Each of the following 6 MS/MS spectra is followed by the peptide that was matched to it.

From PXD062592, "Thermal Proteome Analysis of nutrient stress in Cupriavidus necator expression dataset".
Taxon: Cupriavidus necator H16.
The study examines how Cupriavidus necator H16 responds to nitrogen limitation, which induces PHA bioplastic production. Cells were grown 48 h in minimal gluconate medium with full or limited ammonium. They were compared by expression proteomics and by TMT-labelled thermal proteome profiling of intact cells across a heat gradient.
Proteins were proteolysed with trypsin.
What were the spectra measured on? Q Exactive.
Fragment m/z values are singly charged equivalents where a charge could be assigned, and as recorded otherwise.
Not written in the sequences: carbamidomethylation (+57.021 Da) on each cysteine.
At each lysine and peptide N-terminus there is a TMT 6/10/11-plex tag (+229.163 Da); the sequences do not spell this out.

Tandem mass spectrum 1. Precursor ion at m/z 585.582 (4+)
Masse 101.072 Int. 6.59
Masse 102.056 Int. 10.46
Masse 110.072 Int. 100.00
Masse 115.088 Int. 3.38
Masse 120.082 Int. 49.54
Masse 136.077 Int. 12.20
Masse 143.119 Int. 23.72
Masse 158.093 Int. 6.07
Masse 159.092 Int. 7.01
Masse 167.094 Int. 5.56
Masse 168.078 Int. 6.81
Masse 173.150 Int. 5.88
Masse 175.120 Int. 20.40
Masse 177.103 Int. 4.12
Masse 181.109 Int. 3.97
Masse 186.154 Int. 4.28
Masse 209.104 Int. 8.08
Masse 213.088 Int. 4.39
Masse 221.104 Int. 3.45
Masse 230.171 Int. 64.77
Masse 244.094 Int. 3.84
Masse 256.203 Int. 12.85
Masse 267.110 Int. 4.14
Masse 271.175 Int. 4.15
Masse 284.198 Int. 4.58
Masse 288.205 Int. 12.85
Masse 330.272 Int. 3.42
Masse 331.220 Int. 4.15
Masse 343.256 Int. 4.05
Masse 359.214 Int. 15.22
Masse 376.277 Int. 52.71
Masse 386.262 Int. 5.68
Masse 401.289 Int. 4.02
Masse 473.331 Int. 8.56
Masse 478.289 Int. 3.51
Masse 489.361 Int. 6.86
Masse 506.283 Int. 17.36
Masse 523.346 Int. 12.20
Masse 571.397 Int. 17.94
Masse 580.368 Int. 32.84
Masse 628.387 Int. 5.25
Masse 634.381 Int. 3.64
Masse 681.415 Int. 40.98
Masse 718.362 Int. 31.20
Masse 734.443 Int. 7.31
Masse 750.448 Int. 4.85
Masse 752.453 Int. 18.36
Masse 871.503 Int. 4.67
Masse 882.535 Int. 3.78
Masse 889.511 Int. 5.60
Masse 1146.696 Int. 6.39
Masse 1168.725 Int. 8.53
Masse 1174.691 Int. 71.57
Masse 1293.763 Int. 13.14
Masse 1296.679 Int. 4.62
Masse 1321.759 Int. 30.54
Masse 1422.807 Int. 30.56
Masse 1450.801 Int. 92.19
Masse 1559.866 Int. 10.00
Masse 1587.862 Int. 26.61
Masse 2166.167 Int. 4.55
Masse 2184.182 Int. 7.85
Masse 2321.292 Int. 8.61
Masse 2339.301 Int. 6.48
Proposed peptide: EFPDVKFEHATGFK
P(correct): 99%
Molecular formula: C102[13C]12H170N21[15N]3O28 | Cleavages seen: 11 of 13 | From protein: ABC-type transporter, periplasmic component (H16_A0935, Q0KD40) | Species: Cupriavidus necator
Peaks accounted for: 376.277 is y1, 523.346 is y2, 580.368 is y3, 681.415 is y4, 752.453 is y5, 889.511 is y6, 359.214 is b1, 506.283 is b2, 718.362 is b4, 1174.691 is b6, 1321.759 is b7, 1450.801 is b8, 1587.862 is b9, 734.443 is y5-H2O, 871.503 is y6-H2O, 331.220 is a1, 478.289 is a2, 1146.696 is a6, 1293.763 is a7, 1422.807 is a8, 1559.866 is a9, 2339.301 is precursor, 181.109 is internal HA-CO, 209.104 is internal HA, 213.088 is internal PD, 267.110 is internal EH, 634.381 is internal KFE, 102.056 is imm(E), 110.072 is imm(H), 120.082 is imm(F), 230.171 is intact tag

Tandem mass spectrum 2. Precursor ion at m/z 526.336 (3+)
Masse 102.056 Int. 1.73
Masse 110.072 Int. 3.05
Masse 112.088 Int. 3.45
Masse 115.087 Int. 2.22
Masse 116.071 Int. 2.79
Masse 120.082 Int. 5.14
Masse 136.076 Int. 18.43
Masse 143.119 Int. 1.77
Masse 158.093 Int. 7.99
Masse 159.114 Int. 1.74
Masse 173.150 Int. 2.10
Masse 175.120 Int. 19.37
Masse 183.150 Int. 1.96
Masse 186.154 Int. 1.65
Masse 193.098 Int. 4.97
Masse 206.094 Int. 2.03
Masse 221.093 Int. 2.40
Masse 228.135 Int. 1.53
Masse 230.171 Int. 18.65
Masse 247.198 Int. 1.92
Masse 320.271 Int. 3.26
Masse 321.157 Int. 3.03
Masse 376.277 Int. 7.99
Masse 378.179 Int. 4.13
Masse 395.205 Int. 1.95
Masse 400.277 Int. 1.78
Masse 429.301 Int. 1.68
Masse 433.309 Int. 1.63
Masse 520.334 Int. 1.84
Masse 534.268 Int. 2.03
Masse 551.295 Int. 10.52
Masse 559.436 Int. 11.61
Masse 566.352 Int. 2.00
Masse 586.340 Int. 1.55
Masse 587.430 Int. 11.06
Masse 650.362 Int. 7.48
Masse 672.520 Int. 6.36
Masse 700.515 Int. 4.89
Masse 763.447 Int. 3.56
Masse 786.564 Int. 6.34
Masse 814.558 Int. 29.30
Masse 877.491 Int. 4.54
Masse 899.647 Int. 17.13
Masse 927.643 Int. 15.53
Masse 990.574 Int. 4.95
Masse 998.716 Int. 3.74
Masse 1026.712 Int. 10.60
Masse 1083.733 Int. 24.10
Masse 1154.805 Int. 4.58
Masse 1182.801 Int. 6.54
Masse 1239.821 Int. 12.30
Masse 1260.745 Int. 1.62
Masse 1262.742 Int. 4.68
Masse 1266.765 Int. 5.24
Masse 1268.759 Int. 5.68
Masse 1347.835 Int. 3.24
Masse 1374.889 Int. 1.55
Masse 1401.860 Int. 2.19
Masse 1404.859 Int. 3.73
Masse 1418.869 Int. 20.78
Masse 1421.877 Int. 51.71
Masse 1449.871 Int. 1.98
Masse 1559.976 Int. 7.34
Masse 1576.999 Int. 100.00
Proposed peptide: KLNLVGVGYR
P(correct): 99%
Molecular formula: C67[13C]8H127N17[15N]2O17 | Cleavages seen: 9 of 9 | From protein: Large ribosomal subunit protein uL6 (rplF, Q0K634) | Species: Cupriavidus necator
Peaks accounted for: 175.120 is y1, 395.205 is y3, 551.295 is y5, 650.362 is y6, 763.447 is y7, 877.491 is y8, 990.574 is y9, 587.430 is b1, 700.515 is b2, 814.558 is b3, 927.643 is b4, 1026.712 is b5, 1083.733 is b6, 1182.801 is b7, 1239.821 is b8, 158.093 is y1-NH3, 321.157 is y2-NH3, 378.179 is y3-NH3, 534.268 is y5-NH3, 559.436 is a1, 672.520 is a2, 786.564 is a3, 899.647 is a4, 998.716 is a5, 1154.805 is a7, 520.334 is precursor-H2O^3, 1576.999 is precursor, 193.098 is internal GY-CO, 221.093 is internal GY, 228.135 is internal LN, 112.088 is imm(R-NH3), 136.076 is imm(Y), 230.171 is intact tag

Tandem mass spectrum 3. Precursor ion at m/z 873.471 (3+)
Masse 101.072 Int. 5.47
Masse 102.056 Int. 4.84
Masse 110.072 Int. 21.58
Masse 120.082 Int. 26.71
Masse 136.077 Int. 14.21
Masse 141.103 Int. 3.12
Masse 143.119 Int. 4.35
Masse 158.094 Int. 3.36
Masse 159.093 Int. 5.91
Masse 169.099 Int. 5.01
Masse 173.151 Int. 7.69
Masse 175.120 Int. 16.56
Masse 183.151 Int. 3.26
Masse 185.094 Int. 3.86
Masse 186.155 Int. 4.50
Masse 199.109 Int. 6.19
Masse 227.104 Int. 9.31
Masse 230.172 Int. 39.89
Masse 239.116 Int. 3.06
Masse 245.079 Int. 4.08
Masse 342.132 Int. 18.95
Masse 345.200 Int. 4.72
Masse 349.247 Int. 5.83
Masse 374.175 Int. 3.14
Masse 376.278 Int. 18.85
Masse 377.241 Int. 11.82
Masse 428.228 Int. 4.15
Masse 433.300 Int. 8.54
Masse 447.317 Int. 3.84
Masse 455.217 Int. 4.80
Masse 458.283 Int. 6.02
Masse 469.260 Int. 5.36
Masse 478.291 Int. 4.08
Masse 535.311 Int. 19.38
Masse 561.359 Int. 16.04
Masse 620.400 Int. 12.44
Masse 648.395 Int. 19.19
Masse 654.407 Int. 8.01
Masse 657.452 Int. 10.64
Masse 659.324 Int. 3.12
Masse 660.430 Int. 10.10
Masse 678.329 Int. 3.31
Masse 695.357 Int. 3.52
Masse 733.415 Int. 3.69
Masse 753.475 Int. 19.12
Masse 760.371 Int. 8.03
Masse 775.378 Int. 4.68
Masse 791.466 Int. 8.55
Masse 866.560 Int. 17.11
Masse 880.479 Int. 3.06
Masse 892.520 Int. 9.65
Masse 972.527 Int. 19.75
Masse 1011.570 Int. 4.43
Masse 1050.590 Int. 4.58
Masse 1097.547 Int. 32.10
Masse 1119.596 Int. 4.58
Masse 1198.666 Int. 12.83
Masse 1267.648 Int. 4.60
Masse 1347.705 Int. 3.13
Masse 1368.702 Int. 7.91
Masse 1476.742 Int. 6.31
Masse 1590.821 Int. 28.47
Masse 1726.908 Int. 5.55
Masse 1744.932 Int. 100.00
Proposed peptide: DEGQTIVFIDEIHTMVGAGK
P(correct): 99%
Molecular formula: C110[13C]8H190N26[15N]2O36S | Cleavages seen: 13 of 19 | From protein: Chaperone protein ClpB (clpB1, Q0K9H5) | Species: Cupriavidus necator
Peaks accounted for: 376.278 is y1, 433.300 is y2, 561.359 is y4, 660.430 is y5, 791.466 is y6, 892.520 is y7, 345.200 is b1, 659.324 is b4, 760.371 is b5, 972.527 is b7, 1119.596 is b8, 1347.705 is b10, 1476.742 is b11, 1726.908 is b13, 1011.570 is y8-H2O, 101.072 is imm(Q), 102.056 is imm(E), 110.072 is imm(H), 120.082 is imm(F), 230.172 is intact tag

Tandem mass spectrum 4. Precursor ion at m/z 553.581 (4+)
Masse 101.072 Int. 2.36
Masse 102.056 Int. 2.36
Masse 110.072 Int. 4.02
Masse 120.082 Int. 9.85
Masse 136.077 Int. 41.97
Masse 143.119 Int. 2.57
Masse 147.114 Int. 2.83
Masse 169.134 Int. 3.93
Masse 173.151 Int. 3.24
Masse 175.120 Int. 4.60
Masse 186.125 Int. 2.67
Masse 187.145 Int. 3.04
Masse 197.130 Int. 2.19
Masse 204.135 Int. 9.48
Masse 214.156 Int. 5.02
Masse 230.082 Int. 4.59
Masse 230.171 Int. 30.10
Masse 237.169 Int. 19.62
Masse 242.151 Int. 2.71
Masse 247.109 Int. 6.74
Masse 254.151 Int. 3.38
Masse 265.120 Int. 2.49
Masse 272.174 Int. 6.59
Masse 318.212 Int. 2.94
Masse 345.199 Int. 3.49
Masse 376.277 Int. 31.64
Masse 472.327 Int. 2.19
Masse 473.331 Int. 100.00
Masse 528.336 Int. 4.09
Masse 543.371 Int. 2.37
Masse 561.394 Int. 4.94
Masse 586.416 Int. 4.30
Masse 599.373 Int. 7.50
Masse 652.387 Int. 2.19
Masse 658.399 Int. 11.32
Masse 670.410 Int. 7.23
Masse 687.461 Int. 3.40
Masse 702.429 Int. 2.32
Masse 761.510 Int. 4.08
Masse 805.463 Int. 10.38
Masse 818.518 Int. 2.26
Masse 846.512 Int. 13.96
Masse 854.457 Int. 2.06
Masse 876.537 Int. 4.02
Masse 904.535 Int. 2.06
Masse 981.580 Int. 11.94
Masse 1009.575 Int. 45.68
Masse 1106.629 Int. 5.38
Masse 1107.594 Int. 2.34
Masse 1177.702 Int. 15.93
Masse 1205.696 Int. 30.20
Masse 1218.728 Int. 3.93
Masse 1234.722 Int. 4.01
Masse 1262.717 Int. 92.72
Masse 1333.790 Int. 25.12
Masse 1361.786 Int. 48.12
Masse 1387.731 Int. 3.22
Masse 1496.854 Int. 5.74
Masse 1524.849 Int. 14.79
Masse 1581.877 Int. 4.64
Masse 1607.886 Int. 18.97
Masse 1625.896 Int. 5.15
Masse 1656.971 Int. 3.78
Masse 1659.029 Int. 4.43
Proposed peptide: DSGKYPVGVYTLPK
P(correct): 99%
Molecular formula: C95[13C]12H170N19[15N]3O27 | Cleavages seen: 11 of 13 | From protein: Adenosylhomocysteinase (ahcY, Q0KF25) | Species: Cupriavidus necator
Peaks accounted for: 376.277 is y1, 473.331 is y2, 237.169 is y2^2, 586.416 is y3, 687.461 is y4, 345.199 is b1, 846.512 is b4, 1009.575 is b5, 1106.629 is b6, 1205.696 is b7, 1262.717 is b8, 1361.786 is b9, 1524.849 is b10, 1625.896 is b11, 1607.886 is b11-H2O, 818.518 is a4, 981.580 is a5, 1177.702 is a7, 1234.722 is a8, 1333.790 is a9, 1496.854 is a10, 169.134 is internal PV-CO, 197.130 is internal PV, 247.109 is internal YT-H2O, 254.151 is internal PVG, 265.120 is internal YT, 136.077 is imm(Y), 230.171 is intact tag

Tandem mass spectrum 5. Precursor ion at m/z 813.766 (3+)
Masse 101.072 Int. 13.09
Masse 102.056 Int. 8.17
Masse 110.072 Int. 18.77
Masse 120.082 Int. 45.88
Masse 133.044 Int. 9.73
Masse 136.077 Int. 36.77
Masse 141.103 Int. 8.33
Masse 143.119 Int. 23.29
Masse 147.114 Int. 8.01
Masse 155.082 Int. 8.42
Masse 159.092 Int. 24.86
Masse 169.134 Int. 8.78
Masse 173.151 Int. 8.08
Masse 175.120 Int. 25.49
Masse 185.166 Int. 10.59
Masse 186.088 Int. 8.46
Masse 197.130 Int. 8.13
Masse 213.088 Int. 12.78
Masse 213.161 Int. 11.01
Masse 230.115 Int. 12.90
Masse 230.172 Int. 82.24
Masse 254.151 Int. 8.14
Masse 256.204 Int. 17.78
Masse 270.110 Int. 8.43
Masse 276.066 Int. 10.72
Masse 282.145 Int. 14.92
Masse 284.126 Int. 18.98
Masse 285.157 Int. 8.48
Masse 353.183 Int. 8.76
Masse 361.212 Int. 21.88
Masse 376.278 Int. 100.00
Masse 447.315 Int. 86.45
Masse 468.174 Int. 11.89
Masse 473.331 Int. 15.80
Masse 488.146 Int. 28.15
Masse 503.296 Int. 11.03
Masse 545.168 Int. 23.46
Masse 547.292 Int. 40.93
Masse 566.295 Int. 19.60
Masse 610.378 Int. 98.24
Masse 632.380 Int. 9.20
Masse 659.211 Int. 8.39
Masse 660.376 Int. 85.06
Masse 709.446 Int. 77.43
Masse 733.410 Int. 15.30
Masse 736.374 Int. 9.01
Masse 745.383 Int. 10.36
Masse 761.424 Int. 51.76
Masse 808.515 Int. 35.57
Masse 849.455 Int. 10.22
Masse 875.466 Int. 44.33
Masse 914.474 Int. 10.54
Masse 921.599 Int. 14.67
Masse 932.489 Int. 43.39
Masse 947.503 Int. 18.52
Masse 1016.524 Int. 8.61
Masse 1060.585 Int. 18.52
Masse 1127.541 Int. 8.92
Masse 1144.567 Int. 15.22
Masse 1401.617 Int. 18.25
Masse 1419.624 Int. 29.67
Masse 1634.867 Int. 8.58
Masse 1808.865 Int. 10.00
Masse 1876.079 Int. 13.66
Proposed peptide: MWITNGPDCDVLVVYAK
P(correct): 99%
Molecular formula: C105[13C]8H177N23[15N]2O30S2 | Cleavages seen: 14 of 16
Peaks accounted for: 376.278 is y1, 447.315 is y2, 610.378 is y3, 709.446 is y4, 808.515 is y5, 921.599 is y6, 361.212 is b1, 547.292 is b2, 660.376 is b3, 761.424 is b4, 875.466 is b5, 932.489 is b6, 1144.567 is b8, 1419.624 is b10, 914.474 is b6-H2O, 1127.541 is b8-NH3, 1401.617 is b10-H2O, 632.380 is a3, 155.082 is internal GP, 185.166 is internal VL-CO, 213.088 is internal PD, 213.161 is internal VL, 270.110 is internal GPD, 276.066 is internal DC, 488.146 is internal PDCD, 133.044 is imm(C(cam)), 136.077 is imm(Y), 159.092 is imm(W), 230.172 is intact tag

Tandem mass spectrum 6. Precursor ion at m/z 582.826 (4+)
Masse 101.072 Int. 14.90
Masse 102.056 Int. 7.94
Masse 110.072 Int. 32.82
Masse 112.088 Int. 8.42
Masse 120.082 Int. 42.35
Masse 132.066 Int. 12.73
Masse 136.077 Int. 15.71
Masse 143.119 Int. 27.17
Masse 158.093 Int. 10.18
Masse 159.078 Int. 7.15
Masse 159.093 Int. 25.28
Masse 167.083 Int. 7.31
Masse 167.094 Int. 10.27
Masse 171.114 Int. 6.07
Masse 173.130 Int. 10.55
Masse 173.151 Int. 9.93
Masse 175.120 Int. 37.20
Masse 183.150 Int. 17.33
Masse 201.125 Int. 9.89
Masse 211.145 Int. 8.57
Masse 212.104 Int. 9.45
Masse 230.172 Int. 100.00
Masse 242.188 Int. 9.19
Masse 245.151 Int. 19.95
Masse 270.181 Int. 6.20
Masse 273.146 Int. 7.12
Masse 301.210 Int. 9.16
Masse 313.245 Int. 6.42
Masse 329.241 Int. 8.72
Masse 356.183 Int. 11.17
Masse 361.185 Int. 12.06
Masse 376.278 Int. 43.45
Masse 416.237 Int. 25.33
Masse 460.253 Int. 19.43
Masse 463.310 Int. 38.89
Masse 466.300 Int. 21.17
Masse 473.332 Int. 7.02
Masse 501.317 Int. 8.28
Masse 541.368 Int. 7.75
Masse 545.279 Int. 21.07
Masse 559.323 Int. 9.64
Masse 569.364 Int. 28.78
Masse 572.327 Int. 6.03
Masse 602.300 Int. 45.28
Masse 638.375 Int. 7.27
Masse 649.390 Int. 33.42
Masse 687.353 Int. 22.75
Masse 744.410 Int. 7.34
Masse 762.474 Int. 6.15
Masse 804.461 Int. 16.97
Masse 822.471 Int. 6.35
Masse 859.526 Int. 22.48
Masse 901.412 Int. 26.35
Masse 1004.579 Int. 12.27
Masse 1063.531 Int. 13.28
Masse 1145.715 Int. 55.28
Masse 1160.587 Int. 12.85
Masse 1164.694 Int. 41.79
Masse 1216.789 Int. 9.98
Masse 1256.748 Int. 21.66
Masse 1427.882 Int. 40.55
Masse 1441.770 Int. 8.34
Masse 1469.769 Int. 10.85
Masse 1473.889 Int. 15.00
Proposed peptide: ADEGPSDPNKPLWSK
P(correct): 99%
Molecular formula: C96[13C]12H169N22[15N]3O31 | Cleavages seen: 11 of 14 | From protein: Cell division protein ftsN (H16_A0160, Q0KFA9) | Species: Cupriavidus necator
Peaks accounted for: 376.278 is y1, 463.310 is y2, 649.390 is y3, 762.474 is y4, 859.526 is y5, 1216.789 is y6, 1427.882 is y8, 301.210 is b1, 416.237 is b2, 545.279 is b3, 602.300 is b4, 901.412 is b7, 1469.769 is b10, 1441.770 is a10, 569.364 is internal PNK, 102.056 is imm(E), 159.093 is imm(W), 230.172 is intact tag